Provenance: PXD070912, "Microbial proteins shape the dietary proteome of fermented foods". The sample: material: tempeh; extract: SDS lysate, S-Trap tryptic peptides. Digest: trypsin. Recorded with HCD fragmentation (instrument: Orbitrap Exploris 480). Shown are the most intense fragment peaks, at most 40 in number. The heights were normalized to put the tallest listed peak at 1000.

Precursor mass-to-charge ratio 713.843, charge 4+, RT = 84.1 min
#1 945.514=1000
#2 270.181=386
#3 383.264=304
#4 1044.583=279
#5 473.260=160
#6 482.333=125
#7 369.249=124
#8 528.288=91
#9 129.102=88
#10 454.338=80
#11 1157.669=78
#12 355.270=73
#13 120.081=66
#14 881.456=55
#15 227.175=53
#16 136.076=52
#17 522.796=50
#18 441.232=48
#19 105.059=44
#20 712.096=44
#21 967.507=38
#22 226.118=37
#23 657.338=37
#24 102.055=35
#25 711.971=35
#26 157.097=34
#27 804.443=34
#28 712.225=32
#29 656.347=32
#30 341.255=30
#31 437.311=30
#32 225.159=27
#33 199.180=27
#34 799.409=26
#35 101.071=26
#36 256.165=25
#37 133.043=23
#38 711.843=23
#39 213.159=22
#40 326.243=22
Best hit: GKGIFGMIYPGC(+57.02)PSTFEEPQQPQQR - 0.60
Precursor neutral mass: 2851.343 Da
Assignments:
ion	m/z
immonium Q	101.071
immonium E	102.055
immonium F	120.081
immonium C(cam)	133.043
immonium Y	136.076
b3-NH3	226.118
y7(2+)	441.232
y4	528.288
y5	656.347
b8	804.443
y7	881.456
b9	967.507